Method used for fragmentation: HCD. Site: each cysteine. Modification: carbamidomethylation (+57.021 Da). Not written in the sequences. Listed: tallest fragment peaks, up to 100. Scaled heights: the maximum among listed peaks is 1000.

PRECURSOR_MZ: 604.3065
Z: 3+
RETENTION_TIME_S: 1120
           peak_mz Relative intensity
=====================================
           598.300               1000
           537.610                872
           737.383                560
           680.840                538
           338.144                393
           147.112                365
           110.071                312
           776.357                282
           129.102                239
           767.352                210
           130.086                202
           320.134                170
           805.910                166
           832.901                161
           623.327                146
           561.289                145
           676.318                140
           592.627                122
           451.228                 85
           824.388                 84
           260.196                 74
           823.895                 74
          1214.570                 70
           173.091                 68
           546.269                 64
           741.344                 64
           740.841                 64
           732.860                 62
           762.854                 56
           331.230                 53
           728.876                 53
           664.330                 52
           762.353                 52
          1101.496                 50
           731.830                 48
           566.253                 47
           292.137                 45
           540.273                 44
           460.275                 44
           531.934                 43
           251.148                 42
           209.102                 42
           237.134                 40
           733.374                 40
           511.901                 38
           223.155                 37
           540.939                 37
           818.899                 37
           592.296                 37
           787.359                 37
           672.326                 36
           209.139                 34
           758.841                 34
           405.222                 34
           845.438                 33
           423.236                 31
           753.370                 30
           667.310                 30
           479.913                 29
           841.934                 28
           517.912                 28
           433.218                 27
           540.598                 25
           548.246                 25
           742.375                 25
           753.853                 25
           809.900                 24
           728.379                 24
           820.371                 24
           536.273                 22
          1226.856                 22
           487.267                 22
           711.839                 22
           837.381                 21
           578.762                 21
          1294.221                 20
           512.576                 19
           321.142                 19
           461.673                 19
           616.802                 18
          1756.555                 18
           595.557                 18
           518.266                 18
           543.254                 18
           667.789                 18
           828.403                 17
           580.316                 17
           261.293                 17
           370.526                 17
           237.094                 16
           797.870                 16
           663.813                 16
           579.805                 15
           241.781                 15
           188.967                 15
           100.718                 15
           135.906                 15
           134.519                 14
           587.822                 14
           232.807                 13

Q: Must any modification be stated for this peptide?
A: The answer is no.

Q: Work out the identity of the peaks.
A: 147.112 is y1 +K; 260.196 is y2 +I; 331.230 is y3 +A; 460.275 is y4 +E; 845.438 is y7 +NRD; 487.267 is y8²⁺ +K; 579.805 is y10²⁺ +AN; 623.327 is y11²⁺ +S; 680.840 is y12²⁺ +D; 737.383 is y13²⁺ +I; 805.910 is y14²⁺ +H; 537.610 is y14³⁺; 561.289 is y15³⁺ +A; 338.144 is b3 +EAH; 451.228 is b4 +I; 566.253 is b5 +D; 676.318 is b12²⁺; 740.841 is b13²⁺ +E; 776.357 is b14²⁺ +A; 832.901 is b15²⁺ +I; 129.102 is y1-H2O; 130.086 is y1-NH3; 672.326 is y12-NH3²⁺; 728.379 is y13-H2O²⁺; 728.876 is y13-NH3²⁺; 320.134 is b3-H2O; 433.218 is b4-H2O; 548.246 is b5-H2O; 667.310 is b12-H2O²⁺; 731.830 is b13-H2O²⁺; 767.352 is b14-H2O²⁺; 823.895 is b15-H2O²⁺; 824.388 is b15-NH3²⁺; 173.091 is a2; 423.236 is a4; 598.300 is precursor-H2O³⁺; 209.102 is int(AH); 223.155 is int(HI-CO); 251.148 is int(HI); 110.071 is imm(H); 741.344 is b13²⁺+i

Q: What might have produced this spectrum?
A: EAHIDSANKNRDEAIK [firm, 99%]